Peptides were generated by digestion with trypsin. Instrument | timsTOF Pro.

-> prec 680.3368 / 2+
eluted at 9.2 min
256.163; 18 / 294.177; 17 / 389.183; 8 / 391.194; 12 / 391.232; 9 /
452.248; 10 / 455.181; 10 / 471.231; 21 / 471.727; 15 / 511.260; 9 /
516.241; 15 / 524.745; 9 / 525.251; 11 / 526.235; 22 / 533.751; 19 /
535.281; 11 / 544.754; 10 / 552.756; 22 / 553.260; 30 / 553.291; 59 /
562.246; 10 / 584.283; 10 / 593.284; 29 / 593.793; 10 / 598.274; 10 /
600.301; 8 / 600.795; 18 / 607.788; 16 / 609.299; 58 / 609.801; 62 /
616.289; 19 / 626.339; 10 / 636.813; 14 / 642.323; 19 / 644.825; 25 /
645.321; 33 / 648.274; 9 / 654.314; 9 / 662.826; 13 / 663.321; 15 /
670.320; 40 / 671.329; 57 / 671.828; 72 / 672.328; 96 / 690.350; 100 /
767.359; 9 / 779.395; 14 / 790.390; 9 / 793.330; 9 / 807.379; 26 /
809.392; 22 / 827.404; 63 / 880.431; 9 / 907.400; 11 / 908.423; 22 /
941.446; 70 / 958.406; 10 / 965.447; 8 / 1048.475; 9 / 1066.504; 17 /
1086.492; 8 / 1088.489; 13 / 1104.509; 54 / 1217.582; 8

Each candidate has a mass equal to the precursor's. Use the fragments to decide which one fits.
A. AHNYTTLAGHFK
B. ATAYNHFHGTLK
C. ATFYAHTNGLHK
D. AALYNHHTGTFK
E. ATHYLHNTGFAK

D fits best.

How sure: high
Fragment assignments: b3 (256.163) | y2 (294.177) | internal LYN (391.194) | y4 (452.248) | y8^2 (471.231) | b5-17 (516.241) | b10-18^2 (524.745) | b10-18^2+i (525.251) | b10^2 (533.751) | y5-18 (535.281) | y9^2 (552.756) | y9^2+i (553.260) | y5 (553.291) | b11-18^2 (598.274) | y10-18^2 (600.301) | y10-17^2 (600.795) | y10^2 (609.299) | y10^2+i (609.801) | a6 (642.323) | y11^2 (644.825) | y11^2+i (645.321) | b6 (670.320) | p-18^2 (671.329) | p-17^2 (671.828) | y6-18 (672.328) | y6 (690.350) | b7 (807.379) | y7-18 (809.392) | y7 (827.404) | a8 (880.431) | b8 (908.423) | y8 (941.446) | b9 (965.447) | b10-18 (1048.475) | b10 (1066.504) | y9-18 (1086.492) | y9 (1104.509) | y10 (1217.582)